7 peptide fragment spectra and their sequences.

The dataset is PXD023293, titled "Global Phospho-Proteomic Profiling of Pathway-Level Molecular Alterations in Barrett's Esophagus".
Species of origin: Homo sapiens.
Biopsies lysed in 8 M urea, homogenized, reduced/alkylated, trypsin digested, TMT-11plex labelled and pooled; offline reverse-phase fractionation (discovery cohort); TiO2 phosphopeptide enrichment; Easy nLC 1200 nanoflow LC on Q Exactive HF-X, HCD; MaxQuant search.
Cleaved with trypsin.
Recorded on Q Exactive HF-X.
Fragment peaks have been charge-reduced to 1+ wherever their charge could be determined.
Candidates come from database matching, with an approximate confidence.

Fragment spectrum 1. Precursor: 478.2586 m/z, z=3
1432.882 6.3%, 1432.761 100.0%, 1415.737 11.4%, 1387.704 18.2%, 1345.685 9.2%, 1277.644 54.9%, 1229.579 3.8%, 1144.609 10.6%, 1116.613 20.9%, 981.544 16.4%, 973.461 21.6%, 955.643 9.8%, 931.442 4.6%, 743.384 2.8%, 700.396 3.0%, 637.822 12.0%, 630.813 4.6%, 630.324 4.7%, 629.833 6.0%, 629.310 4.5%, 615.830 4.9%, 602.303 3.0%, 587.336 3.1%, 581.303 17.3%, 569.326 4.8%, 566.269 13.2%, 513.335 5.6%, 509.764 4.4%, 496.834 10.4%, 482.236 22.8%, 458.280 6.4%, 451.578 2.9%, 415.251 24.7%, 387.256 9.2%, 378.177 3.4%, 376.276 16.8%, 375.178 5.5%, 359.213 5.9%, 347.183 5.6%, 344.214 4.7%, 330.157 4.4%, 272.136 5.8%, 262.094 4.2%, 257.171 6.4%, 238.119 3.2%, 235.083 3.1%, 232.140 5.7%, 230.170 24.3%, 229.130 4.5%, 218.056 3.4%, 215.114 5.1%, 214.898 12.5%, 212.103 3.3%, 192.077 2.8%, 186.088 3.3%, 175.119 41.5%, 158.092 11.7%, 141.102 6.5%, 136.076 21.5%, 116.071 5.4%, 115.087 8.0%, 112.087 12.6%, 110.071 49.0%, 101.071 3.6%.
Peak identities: y1 +R 175.12; y5 566.27; y9^2+ 509.76; b2 +(tmt)-GG 344.21; b3 +A 415.25; b5 +PG 569.33; b9 981.54; b10 +Y 1144.61; b11^2+ +N 629.83; y1-NH3 158.09; y2-NH3 272.14; a3 387.26; a10 1116.61; prec 1432.76; immonium R-NH3 112.09; immonium Y 136.08; whole tag 230.17
Sequence: (tmt)-GGAPGNR(me2)GGYNR [85%] or something else [15%]

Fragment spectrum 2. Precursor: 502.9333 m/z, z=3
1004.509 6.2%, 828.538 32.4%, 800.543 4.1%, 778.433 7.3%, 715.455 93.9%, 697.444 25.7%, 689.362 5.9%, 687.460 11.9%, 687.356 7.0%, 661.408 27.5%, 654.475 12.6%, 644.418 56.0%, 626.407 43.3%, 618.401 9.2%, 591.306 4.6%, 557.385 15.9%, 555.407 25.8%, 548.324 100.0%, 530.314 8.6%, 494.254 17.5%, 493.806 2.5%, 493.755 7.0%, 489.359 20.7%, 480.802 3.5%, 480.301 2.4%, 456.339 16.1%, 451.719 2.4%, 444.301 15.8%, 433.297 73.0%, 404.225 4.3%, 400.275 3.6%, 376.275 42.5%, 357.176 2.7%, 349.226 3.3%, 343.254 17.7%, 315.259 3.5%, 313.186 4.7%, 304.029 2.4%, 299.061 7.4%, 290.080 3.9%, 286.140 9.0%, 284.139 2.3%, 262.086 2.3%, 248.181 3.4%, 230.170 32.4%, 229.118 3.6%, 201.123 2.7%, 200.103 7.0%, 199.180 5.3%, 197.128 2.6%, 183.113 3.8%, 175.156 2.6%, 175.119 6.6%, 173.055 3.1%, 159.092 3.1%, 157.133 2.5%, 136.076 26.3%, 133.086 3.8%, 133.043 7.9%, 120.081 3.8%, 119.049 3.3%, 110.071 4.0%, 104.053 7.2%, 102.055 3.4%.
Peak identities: y1 +K(tmt) 376.28; y2 +L 489.36; y3 +E 618.40; y4 +C(cam) 778.43; b2 +DG 173.06; b3 +L 286.14; b4 +A 357.18; immonium E 102.06; immonium M 104.05; immonium C(cam) 133.04; whole tag 230.17
Sequence: DGLAQLMC(cam)ELK(tmt) [90%]

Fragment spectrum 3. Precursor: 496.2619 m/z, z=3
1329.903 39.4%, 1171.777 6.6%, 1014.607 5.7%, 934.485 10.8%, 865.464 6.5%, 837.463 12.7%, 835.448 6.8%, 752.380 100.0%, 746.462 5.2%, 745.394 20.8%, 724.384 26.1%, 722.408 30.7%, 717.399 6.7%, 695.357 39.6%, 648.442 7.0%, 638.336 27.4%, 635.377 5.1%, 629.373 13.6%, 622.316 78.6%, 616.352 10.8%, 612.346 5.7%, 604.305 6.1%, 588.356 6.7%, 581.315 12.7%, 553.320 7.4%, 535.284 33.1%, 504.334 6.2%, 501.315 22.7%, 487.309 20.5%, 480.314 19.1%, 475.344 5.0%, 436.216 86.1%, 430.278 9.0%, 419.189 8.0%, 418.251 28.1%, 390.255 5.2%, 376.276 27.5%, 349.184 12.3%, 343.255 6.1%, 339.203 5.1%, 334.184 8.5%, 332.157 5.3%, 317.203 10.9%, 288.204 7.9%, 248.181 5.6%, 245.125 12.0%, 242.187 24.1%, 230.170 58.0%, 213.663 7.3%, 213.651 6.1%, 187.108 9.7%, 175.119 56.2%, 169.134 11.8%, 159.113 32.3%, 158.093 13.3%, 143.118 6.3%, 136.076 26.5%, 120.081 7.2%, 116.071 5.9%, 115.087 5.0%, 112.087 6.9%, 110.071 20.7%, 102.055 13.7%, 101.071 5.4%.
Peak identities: y1 +R 175.12; y3 +SS 349.18; y4 +S 436.22; y5 +V 535.28; y6 +S 622.32; b1 +(tmt)-S 317.20; b2 +T 418.25; b3 +Y 581.32; b4 +G 638.34; b5 +G 695.36; b6 +G 752.38; b7 +L 865.46; y1-NH3 158.09; y2-NH3 245.13; y3-NH3 332.16; y4-NH3 419.19; y6-H2O 604.31; b8-H2O 934.49; a2 390.26; a3 553.32; a6 724.38; a7 837.46; int SV-CO 159.11; int SV 187.11; immonium R-NH3 112.09; immonium Y 136.08; whole tag 230.17
Sequence: (tmt)-STYGGGLSVSSSR [99%]

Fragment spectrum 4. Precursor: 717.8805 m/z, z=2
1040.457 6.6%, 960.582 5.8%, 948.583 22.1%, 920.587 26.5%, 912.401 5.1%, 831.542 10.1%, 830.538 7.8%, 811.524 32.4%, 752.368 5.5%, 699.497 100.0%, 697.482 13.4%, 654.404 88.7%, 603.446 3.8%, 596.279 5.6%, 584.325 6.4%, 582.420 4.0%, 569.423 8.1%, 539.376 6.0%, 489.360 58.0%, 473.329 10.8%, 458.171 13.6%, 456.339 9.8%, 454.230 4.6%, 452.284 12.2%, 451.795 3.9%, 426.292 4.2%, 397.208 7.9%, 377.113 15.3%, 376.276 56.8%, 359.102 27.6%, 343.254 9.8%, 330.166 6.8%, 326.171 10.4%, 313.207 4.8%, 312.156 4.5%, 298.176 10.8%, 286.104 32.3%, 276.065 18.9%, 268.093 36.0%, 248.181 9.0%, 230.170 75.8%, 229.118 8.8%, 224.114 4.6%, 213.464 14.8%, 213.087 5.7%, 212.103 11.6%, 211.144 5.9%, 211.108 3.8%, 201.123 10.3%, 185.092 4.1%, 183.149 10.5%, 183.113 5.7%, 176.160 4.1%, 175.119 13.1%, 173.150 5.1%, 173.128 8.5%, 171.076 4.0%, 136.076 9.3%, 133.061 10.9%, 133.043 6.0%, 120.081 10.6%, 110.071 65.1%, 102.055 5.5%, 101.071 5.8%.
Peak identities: y1 +K(tmt) 376.28; y2 +L 489.36; y4 +PI 699.50; y5 +M 830.54; b2 +DC(cam) 276.07; b3 +T 377.11; b3-H2O 359.10; b4-H2O 458.17; int TVE-H2O 312.16; int TVE 330.17; immonium E 102.06; immonium C(cam) 133.04; whole tag 230.17
Sequence: DC(cam)TVEMPILK(tmt) [99%]

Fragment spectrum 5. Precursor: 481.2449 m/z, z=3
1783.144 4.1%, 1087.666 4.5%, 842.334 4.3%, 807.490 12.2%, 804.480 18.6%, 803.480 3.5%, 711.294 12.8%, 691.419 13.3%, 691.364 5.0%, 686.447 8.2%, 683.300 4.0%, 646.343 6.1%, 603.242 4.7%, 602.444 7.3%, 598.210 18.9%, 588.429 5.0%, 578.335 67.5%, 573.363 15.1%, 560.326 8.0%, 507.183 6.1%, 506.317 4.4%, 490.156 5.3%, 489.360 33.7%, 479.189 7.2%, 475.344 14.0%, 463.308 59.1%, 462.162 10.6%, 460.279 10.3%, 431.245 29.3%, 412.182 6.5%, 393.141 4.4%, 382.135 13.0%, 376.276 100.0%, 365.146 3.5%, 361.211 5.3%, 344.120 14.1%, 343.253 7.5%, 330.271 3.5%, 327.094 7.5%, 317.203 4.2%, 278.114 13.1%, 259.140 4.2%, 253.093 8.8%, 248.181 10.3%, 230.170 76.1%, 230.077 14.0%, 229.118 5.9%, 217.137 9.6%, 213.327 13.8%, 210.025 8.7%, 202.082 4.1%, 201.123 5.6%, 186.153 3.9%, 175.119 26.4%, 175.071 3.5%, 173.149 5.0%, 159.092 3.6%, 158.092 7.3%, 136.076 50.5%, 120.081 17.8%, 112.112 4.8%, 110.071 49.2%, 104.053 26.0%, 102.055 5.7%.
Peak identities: y1 +K(tmt) 376.28; y2 +S 463.31; y3 +D 578.34; y4 +I 691.42; b2 +ND 230.08; b4 +GG 344.12; b5 +Y 507.18; y3-H2O 560.33; b4-NH3 327.09; b5-NH3 490.16; b6-NH3 603.24; a2 202.08; a5 479.19; int ID-CO 201.12; int ID 229.12; int GGY 278.11; int DGGY 393.14; immonium M 104.05; immonium Y 136.08; whole tag 230.17
Sequence: NDGGYLMIDSK(tmt) [99%]

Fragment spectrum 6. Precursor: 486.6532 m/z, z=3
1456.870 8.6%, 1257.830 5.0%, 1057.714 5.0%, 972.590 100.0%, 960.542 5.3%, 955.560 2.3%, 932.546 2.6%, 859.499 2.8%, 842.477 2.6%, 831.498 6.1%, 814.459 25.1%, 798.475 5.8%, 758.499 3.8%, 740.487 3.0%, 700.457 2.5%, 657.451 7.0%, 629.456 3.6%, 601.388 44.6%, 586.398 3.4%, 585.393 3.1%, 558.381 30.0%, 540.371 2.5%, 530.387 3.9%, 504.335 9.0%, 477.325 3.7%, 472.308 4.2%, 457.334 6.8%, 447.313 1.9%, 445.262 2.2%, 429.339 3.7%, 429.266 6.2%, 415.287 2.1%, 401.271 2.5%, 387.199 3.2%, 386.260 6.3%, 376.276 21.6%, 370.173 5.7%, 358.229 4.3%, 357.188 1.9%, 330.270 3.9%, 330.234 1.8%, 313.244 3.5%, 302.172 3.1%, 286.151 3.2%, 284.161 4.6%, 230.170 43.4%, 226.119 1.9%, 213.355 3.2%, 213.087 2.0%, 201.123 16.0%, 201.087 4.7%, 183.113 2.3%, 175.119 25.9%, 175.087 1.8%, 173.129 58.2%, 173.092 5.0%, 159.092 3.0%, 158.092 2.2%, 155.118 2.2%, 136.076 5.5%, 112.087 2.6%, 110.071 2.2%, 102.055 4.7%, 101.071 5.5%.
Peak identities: y1 +K(tmt) 376.28; y2 +Q 504.34; y3 +P 601.39; y4 +V 700.46; y5 +K(tmt) 1057.71; y7 +TV 1257.83; b2 +TV 201.12; b3 +T 302.17; b5 +VK(tmt) 758.50; b2-H2O 183.11; b3-H2O 284.16; b5-H2O 740.49; a2 173.13; int TVK(tmt)-H2O 540.37; int TVK(tmt) 558.38; int VTVK(tmt) 657.45; immonium Q 101.07; whole tag 230.17
Sequence: TVTVK(tmt)VPQK(tmt) [99%]

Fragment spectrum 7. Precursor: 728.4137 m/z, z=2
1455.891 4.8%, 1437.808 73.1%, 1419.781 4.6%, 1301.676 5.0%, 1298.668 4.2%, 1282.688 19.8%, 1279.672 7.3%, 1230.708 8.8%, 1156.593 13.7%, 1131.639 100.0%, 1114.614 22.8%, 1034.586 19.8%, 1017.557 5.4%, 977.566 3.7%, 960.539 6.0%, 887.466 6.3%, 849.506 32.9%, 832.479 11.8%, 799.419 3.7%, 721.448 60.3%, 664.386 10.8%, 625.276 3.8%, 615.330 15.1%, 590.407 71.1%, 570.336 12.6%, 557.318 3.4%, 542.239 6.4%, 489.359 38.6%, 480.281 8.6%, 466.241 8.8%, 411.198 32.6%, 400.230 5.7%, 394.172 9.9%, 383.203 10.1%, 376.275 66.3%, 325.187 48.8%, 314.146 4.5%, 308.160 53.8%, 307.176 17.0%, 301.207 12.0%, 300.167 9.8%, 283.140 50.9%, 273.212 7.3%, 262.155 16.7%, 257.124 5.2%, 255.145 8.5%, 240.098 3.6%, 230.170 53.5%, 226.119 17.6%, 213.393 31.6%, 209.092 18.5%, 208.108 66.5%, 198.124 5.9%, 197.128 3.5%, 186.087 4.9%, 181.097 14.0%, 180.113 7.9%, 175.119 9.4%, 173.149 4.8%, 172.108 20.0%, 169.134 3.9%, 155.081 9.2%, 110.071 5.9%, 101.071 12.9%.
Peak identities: y1 +K(tmt) 376.28; y2 +L 489.36; y3 +T 590.41; y4 +M 721.45; y5 +Q 849.51; y6 +Q 977.57; y7 +G 1034.59; y8 +P 1131.64; y9 +V 1230.71; y10^2+ +P 664.39; b2 +QP 226.12; b3 +V 325.19; y5-NH3 832.48; y6-NH3 960.54; y6-H2O^2+ 480.28; y7-NH3 1017.56; y8-NH3 1114.61; y8-H2O^2+ 557.32; b2-H2O 208.11; b2-NH3 209.09; b3-H2O 307.18; b3-NH3 308.16; a1 101.07; a2 198.12; int PG 155.08; int PV-CO 169.13; int GQ 186.09; int PV 197.13; int QQ 257.12; int PGQ 283.14; int GQQ 314.15; int PGQQ 411.20; int PGQQM 542.24; whole tag 230.17
Sequence: QPVPGQQMTLK(tmt) [99%]